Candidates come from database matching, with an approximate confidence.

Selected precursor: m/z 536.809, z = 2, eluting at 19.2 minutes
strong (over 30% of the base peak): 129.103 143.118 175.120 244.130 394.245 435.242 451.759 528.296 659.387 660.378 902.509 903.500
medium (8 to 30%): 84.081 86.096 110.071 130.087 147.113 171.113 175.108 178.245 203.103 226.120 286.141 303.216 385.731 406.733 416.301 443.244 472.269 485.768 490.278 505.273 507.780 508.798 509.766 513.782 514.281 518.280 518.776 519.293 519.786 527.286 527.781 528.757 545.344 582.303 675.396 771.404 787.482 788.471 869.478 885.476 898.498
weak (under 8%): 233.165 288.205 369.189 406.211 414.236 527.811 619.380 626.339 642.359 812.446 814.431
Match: GIDKNEIKR - 0.99
Modified residues: none
Theoretical neutral mass: 1071.6037 Da
Cleavages seen: 7 of 8
Peak identities:
mz,ion
84.081,imm. K-NH3
86.096,imm. L/I
143.118,a2
171.113,b2
175.120,y1
244.130,DK internal
286.141,b3
303.216,y2
385.731,y6-NH3++
394.245,y6++
414.236,b4
416.301,y3
443.244,y7-NH3++
451.759,y7++
527.811,prec-H2O++
528.296,prec-NH3++
545.344,y4
642.359,y5-NH3
659.387,y5
787.482,y6
885.476,y7-NH3
898.498,b8
902.509,y7

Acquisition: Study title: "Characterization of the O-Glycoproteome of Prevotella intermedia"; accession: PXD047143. The sample analysed here came from Prevotella intermedia ATCC 25611 = DSM 20706. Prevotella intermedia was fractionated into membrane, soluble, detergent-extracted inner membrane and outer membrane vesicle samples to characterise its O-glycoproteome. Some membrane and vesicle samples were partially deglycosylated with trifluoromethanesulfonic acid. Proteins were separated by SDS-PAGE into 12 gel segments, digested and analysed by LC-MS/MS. The sample: strain: ATCC 25611. Proteolysis was carried out with trypsin. Spectra from Orbitrap Fusion Lumos.